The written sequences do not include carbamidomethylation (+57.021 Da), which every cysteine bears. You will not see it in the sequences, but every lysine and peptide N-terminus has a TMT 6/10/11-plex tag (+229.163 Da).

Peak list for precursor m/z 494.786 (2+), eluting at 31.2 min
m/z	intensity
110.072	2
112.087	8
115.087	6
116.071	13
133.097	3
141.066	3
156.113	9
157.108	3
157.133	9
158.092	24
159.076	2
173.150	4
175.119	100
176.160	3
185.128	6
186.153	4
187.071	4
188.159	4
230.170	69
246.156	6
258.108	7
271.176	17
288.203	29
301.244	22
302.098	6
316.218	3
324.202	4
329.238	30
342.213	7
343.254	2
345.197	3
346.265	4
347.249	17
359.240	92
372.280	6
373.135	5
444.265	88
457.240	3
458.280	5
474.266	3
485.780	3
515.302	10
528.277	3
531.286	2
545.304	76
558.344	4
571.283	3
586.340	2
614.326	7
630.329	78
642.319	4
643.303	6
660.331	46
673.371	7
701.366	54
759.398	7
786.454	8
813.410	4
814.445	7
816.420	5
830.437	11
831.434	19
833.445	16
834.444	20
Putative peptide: VN[Deamidated]ADALR (confidence 99%)
Chemical formula: C39[13C]4H74N11[15N]O14; Monoisotopic mass: 987.5552 Da; Explained intensity: 81%; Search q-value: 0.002; Precursor neutral mass: 987.557 Da; Order not shown by the fragments: none
Annotated peaks: 175.119 y1, 359.240 y3, 444.265 b2, 630.329 b4, 545.304 y5, 230.170 intact tag, 701.366 b5, 660.331 y6, 329.238 b1, 288.203 y2, 158.092 y1-NH3, 301.244 a1, 271.176 y2-NH3, 515.302 b3, 157.133 internal AL-CO, 786.454 a6, 112.087 imm. R-NH3, 258.108 internal ADA, 814.445 b6, 673.371 a5, 342.213 y3-NH3, 643.303 y6-NH3, 302.098 internal N[Deamidated]AD, 185.128 internal AL, 373.135 internal N[Deamidated]ADA, 187.071 internal N[Deamidated]A, 642.319 y6-H2O, 157.108 y1-H2O, 474.266 y4, 457.240 y4-NH3, 528.277 y5-NH3, 485.780 p-H2O 2+, 159.076 internal N[Deamidated]A-CO

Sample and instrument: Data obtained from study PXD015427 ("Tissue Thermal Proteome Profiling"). Material from Rattus norvegicus was analysed. Enzymatic digestion was performed using trypsin. Instrument = Q Exactive; fragmentation = HCD.